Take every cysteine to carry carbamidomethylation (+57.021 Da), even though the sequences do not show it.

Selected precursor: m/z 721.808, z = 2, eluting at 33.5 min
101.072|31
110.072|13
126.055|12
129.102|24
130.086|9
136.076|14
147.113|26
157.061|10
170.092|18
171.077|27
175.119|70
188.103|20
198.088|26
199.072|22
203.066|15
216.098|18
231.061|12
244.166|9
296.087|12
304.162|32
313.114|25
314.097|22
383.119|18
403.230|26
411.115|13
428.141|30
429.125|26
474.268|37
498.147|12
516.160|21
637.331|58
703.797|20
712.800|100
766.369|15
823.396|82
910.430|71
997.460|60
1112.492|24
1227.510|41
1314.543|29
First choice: QSDDSSGEYAVER (0.99)
PTMs: none
Monoisotopic mass: 1441.5957 Da
Source protein: Chromo domain-containing protein cec-4 (cec-4, Q19972)
Measured neutral mass: 1441.601 Da
Residues whose order the peaks leave open: none
Peak labels:
| m/z | ion |
|---|---|
| 712.800 | parent-H2O^2 |
| 823.396 | y7 |
| 910.430 | y8 |
| 175.119 | y1 |
| 997.460 | y9 |
| 637.331 | y5 |
| 1227.510 | y11 |
| 474.268 | y4 |
| 304.162 | y2 |
| 101.072 | a1 |
| 428.141 | b4-H2O |
| 1314.543 | y12 |
| 429.125 | b4-NH3 |
| 198.088 | b2-H2O |
| 403.230 | y3 |
| 313.114 | b3-H2O |
| 1112.492 | y10 |
| 314.097 | b3-NH3 |
| 199.072 | b2-NH3 |
| 516.160 | b5-NH3 |
| 188.103 | a2 |
| 216.098 | b2 |
| 766.369 | y6 |
| 203.066 | internal SD |
| 136.076 | imm. Y |
| 231.061 | internal DD |

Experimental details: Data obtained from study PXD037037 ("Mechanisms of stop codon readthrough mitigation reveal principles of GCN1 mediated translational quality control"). The study's record names Caenorhabditis elegans and Homo sapiens. Digestion: trypsin. MS/MS on Q Exactive HF, fragmentation by HCD.